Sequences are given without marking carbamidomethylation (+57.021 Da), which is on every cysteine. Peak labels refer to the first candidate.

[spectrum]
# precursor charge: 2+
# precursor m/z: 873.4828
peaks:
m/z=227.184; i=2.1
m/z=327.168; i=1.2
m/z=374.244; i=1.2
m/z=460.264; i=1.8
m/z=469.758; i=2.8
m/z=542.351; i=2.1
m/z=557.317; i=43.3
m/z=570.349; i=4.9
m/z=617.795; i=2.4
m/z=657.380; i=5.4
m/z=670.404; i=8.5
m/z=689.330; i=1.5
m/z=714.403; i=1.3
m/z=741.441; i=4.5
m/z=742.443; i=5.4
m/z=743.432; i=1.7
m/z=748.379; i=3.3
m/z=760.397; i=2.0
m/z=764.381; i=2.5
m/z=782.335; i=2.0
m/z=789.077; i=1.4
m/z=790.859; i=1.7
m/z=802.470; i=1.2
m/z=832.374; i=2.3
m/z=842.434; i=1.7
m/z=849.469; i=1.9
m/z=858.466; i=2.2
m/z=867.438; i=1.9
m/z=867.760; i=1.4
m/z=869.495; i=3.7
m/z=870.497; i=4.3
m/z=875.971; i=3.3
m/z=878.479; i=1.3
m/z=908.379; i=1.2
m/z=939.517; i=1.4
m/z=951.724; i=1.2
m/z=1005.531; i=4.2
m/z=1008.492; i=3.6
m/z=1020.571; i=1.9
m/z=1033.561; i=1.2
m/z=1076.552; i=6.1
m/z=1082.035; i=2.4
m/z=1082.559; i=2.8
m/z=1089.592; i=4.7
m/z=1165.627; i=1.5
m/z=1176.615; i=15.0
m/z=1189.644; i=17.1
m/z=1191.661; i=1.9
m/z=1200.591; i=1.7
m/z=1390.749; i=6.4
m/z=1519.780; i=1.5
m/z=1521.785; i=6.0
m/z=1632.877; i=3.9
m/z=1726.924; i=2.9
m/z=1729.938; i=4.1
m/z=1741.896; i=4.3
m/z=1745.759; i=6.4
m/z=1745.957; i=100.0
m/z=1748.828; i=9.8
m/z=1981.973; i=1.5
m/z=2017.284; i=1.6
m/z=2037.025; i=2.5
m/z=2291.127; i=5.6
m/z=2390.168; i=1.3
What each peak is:
y3	460.264
y4	557.317
y5	670.404
y6	741.441
y7	869.495
y9	1089.592
y10	1176.615
y11	1390.749
y12	1519.780
y12^2	760.397
y13	1632.877
b4	570.349
b5	657.380
b6	714.403
b8	1005.531
b9	1076.552
b10	1189.644
a4	542.351
precursor	1745.957
Proposed sequence: IIEK(hib)SGYQALPWVR (0.90)
Chemical formula: C82H128N20O22 | Monoisotopic mass: 1744.9512 Da | Bond coverage: 11 of 13

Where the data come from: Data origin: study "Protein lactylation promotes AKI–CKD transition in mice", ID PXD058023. The sample analysed here came from Mus musculus. Sample conditions: material: kidney. The sample was digested using trypsin. The experiment used timsTOF Pro as its mass spectrometer. Peaks come from MaxQuant's processed lists, in which most multiply charged fragments are given as 1+.